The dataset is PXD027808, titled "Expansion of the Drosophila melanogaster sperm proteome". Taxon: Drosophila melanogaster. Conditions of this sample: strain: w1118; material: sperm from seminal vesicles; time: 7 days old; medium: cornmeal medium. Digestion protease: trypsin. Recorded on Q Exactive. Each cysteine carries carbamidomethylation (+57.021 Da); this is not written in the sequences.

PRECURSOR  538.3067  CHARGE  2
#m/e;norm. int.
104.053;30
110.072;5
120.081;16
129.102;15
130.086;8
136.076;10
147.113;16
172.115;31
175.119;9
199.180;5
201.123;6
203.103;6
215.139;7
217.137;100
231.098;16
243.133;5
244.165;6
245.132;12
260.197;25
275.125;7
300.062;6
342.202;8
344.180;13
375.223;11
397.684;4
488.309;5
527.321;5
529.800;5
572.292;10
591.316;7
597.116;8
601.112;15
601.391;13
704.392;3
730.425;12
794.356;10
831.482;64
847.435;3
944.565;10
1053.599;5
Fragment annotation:
Imm-M	104.053
y1-H2O	129.102
y1-NH3	130.086
y1	147.113
TE-CO internal	203.103
LT internal	215.139
a2	217.137
TE internal	231.098
EL internal	243.133
b2	245.132
y2	260.197
LLD internal	342.202
LTE internal	344.180
y3	375.223
y4	488.309
y5	601.391
y7	831.482
y8	944.565
Ranking: {"MLTELLDLK": 0.99}
PTMs: none
Elemental formula: C48H86N10O15S
Precursor error: -0.6 ppm
Matched intensity: 66%
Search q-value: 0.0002
From protein: LP24076p (nis, Q9VQ22)
Taxon: Drosophila melanogaster